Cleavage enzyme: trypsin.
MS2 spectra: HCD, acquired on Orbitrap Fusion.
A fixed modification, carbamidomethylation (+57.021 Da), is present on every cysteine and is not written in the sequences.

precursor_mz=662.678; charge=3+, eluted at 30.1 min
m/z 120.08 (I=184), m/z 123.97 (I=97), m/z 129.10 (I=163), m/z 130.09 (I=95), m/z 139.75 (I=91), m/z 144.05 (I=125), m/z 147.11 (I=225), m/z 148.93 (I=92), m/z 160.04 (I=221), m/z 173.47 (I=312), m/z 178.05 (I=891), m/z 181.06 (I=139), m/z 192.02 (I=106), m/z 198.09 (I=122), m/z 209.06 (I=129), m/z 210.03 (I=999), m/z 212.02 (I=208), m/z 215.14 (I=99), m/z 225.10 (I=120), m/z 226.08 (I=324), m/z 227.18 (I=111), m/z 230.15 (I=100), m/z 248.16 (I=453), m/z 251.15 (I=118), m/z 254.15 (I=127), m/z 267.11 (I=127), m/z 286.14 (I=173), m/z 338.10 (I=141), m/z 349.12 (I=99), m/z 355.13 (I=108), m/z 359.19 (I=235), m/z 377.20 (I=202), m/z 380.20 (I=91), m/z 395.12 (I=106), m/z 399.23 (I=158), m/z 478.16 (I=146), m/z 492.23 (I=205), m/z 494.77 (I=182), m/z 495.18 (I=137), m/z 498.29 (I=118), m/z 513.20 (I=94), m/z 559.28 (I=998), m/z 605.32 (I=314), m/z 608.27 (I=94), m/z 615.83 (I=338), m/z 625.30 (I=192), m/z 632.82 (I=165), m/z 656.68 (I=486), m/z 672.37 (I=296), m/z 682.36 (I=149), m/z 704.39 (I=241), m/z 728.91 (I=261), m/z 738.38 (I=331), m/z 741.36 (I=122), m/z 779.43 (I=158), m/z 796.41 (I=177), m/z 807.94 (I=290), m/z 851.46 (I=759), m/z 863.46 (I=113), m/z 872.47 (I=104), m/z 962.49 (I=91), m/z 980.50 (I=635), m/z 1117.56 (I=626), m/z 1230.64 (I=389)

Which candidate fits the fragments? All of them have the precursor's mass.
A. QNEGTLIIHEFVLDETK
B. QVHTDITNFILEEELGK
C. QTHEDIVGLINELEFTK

Candidate A. The matched b and y ions number 17 for A, 1 for B and 3 for C.

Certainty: confident, 99%
Interpreted peaks:
- y9++, 559.28
- y7+, 851.46
- y8+, 980.50
- y9+, 1117.56
- precursor-H2O+++, 656.68
- y2+, 248.16
- y10+, 1230.64
- y10++, 615.83
- b7-H2O+, 738.38
- b2-NH3+, 226.08
- y5+, 605.32
- y11++, 672.37
- y14++, 807.94
- y12++, 728.91
- y6+, 704.39
- y3-H2O+, 359.19
- y1+, 147.11
- y4+, 492.23
- y3+, 377.20
- b6-H2O+, 625.30
- imm(F), 120.08
- b9-H2O++, 494.77
- b14-H2O++, 796.41
- b11-H2O++, 632.82
- y1-H2O+, 129.10
- y13++, 779.43
- b12-H2O++, 682.36
- int(HE), 267.11
- b2-H2O+, 225.10
- int(IH), 251.15
- y15-H2O++, 863.46
- int(LI), 227.18
- b3-NH3+, 355.13
- y15++, 872.47
- y2-H2O+, 230.15
- int(TL), 215.14
- y1-NH3+, 130.09
- b5-NH3+, 513.20
- y8-H2O+, 962.49
- int(IHE), 380.20